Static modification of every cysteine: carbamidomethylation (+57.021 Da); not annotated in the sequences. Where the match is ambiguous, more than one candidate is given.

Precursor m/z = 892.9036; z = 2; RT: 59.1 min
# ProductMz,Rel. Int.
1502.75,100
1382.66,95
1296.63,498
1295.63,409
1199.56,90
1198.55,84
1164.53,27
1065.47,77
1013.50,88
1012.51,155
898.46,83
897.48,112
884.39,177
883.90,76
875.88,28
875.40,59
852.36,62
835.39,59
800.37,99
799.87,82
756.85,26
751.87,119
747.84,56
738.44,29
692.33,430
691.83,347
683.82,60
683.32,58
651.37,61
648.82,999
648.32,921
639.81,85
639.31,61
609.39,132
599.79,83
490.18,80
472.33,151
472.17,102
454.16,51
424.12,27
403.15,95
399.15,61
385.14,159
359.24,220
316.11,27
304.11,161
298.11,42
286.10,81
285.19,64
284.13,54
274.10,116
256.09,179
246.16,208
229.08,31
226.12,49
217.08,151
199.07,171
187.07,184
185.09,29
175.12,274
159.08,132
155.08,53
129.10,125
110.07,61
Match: DASESPGENCQ(+0.98)HLLAR
Estimated confidence: 0.85
Next best: DASESPGEN(+0.98)CQHLLAR - 0.10
The doubt is over which residue is modified.
Mods: deamidation on Q11; Elemental formula: C71H113N23O29S; Calculated mass: 1783.7795 Da; Precursor error: +7.3 ppm; Intensity explained: 84%; Neutral mass: 1783.793 Da
Fragment ions for the leading candidate:
110.07	imm(H)
155.08	int(PG)
159.08	a2
175.12	y1
185.09	int(SP)
187.07	b2
199.07	int(SE-H2O)
217.08	int(SE)
246.16	y2
256.09	b3-H2O
274.10	b3
284.13	int(PGE)
286.10	int(SES-H2O)
304.11	int(SES)
359.24	y3
385.14	b4-H2O
403.15	b4
472.17	b5-H2O
472.33	y4
490.18	b5
599.79	y10(2+)
609.39	y5
639.31	y11-H2O(2+)
639.81	y11-NH3(2+)
648.32	y11(2+)
648.82	y11(2+)+i
683.32	y12-NH3(2+)
683.82	y12-NH3(2+)+i
691.83	y12(2+)
692.33	y12(2+)+i
738.44	y6
747.84	y13-NH3(2+)
799.87	y14(2+)
800.37	y14(2+)+i
835.39	y15(2+)
883.90	p-H2O(2+)
884.39	p-NH3(2+)
898.46	y7
1012.51	y8
1295.63	y11
1296.63	y11+i
1382.66	y12

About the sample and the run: Organism: Homo sapiens. Sample conditions: method: Q Exactive, LC-MS/MS. The proteins underwent trypsin digestion. The fragments were produced by HCD.